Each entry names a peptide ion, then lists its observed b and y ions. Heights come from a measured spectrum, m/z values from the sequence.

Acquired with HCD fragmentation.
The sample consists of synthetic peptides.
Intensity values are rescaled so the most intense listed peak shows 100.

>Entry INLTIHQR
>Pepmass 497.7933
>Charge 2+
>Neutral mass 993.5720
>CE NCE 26
175.119: 10 <y1>
228.134: 90 <b2>
303.178: 18 <y2>
327.688: 8 <y5 2+>
341.218: 15 <b3>
384.230: 34 <y6 2+>
440.236: 46 <y3>
441.251: 61 <y7 2+>
442.266: 8 <b4>
553.320: 48 <y4>
555.350: 1 <b5>
654.368: 100 <y5>
692.409: 6 <b6>
767.452: 77 <y6>
820.468: 2 <b7>
881.495: 38 <y7>
//

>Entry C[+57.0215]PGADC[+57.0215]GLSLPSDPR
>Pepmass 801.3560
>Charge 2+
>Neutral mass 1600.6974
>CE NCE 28
175.119: 10 <y1>
258.091: 2 <b2>
272.172: 100 <y2>
315.112: 6 <b3>
386.149: 6 <b4>
501.176: 4 <b5>
571.283: 25 <y5>
684.367: 5 <y6>
721.341: 6 <y14 2+>
771.400: 12 <y7>
831.312: 6 <b8>
884.484: 2 <y8>
918.344: 2 <b9>
941.505: 4 <y9>
1031.428: 11 <b10>
1101.536: 5 <y10>
1216.563: 6 <y11>
1330.540: 17 <b13>
1344.621: 2 <y13>
//

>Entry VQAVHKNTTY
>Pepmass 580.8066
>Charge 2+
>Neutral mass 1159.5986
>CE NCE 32
182.081: 27 <y1>
228.134: 100 <b2>
283.129: 29 <y2>
299.171: 67 <b3>
382.190: 17 <y6 2+>
398.240: 12 <b4>
431.725: 13 <y7 2+>
439.746: 9 <b8 2+>
467.243: 15 <y8 2+>
490.270: 14 <b9 2+>
531.272: 25 <y9 2+>
535.299: 12 <b5>
626.314: 42 <y5>
663.394: 12 <b6>
763.373: 71 <y6>
862.442: 27 <y7>
878.484: 13 <b8>
933.479: 89 <y8>
//